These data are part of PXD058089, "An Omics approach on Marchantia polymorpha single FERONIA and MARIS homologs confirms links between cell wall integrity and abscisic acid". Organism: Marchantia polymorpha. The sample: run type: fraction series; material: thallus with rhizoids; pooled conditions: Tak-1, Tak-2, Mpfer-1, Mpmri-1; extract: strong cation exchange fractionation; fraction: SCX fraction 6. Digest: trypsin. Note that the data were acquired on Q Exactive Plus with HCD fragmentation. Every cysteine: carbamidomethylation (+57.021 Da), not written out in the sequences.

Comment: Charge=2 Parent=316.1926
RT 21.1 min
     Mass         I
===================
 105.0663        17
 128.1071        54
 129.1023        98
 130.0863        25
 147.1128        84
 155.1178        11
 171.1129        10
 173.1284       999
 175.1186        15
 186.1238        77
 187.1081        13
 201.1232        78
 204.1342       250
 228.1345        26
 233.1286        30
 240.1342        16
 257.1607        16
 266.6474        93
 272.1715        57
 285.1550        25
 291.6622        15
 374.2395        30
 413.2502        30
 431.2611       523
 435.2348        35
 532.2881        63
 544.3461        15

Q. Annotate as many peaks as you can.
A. 129.1023 = y1-H2O; 130.0863 = y1-NH3; 147.1128 = y1; 171.1129 = int IG; 173.1284 = a2; 186.1238 = y2-H2O; 187.1081 = y2-NH3; 201.1232 = b2; 204.1342 = y2; 228.1345 = int IGG; 240.1342 = b3-H2O; 285.1550 = int GGLG; 374.2395 = y4; 431.2611 = y5; 544.3461 = y6

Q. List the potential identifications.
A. SIGGLGK
Est. probability: 99%

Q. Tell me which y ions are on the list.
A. y1, y2, y4, y5 and y6.